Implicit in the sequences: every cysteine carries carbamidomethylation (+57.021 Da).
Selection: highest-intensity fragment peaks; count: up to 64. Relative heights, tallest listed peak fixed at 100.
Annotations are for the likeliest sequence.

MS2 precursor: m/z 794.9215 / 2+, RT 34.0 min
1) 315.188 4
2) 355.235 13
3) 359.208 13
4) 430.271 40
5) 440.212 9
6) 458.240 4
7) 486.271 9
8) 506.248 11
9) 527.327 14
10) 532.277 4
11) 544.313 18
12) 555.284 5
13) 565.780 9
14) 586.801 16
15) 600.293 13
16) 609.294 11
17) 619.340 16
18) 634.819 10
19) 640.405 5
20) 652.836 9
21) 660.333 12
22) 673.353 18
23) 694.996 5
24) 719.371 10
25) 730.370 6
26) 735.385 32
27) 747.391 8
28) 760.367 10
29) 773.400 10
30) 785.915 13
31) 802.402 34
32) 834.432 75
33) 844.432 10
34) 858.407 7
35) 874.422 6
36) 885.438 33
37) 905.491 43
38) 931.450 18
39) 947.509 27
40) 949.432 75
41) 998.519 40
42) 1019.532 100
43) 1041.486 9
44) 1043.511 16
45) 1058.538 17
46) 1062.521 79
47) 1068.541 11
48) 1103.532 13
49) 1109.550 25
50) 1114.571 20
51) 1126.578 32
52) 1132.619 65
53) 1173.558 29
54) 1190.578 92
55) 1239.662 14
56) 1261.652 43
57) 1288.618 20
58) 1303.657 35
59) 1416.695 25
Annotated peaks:
355.235 → internal LLQ
430.271 → y4
527.327 → b5
544.313 → y5
640.405 → b6
673.353 → y6
735.385 → y13-H2O++
785.915 → prec-H2O++
802.402 → y7
885.438 → y8-CH4SO
949.432 → y8
998.519 → y9-CH4SO
1062.521 → y9
1126.578 → y10-CH4SO
1173.558 → y10-NH3
1190.578 → y10
1239.662 → y11-CH4SO
1303.657 → y11
Best candidate: TALLQIM[Oxidation]EENPVSK
Match confidence: high, 99%
Other possibilities: n/a
PTMs: oxidation on M7
Elemental formula: C68H117N17O24S
Precursor error: +6.7 ppm
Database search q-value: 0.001
Neutral mass: 1587.828 Da
Order not shown by the fragments: T1-L3, P11-K14

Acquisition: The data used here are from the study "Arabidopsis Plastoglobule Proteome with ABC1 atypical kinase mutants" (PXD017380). The material is from Arabidopsis thaliana. The sample: strain: Col-0; time: 2.5 weeks growth; medium: soil, 16 hour photoperiod. enzyme=trypsin. Data were collected on Q Exactive.